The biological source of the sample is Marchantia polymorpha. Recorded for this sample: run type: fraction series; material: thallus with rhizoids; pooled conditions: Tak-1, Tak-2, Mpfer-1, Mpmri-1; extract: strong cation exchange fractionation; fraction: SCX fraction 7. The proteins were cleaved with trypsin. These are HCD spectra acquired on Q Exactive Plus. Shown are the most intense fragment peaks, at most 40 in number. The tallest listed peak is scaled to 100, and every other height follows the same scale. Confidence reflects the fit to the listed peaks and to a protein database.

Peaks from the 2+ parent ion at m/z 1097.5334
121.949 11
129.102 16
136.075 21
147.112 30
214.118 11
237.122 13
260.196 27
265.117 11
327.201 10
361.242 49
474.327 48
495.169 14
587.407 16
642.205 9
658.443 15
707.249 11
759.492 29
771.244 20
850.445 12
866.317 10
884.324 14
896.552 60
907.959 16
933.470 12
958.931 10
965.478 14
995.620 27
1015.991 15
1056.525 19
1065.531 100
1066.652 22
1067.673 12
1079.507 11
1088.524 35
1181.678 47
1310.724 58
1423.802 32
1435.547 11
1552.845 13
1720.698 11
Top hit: YTDDM(ox)ELEDAVHTAILTLK
Confidence: almost certain
Alternative assignments: none in contention
Molecular formula: C95H152N22O35S
Monoisotopic mass: 2193.0511 Da
Error: +0.5 ppm
Explained intensity: 91%
Cleavages seen: 18 of 18
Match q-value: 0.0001
Protein: Proteasome subunit alpha type (AXG93_3271s1310, A0A176VMP1)
Neutral mass: 2193.052 Da
Order not fixed by the main ion series: none
Matched peaks:
- 129.102: y1-H2O
- 136.075: imm(Y)
- 147.112: y1
- 237.122: a2
- 260.196: y2
- 265.117: b2
- 361.242: y3
- 474.327: y4
- 495.169: b4
- 587.407: y5
- 642.205: b5
- 658.443: y6
- 707.249: b6-CH4SO
- 759.492: y7
- 771.244: b6
- 850.445: y15^2
- 866.317: b7-H2O
- 884.324: b7
- 896.552: y8
- 907.959: y16^2
- 933.470: y17-CH4SO^2
- 958.931: b17-H2O^2
- 965.478: y17^2
- 995.620: y9
- 1015.991: y18^2
- 1065.531: precursor-CH4SO^2
- 1066.652: y10
- 1088.524: precursor-H2O^2
- 1181.678: y11
- 1310.724: y12
- 1423.802: y13
- 1435.547: b12
- 1552.845: y14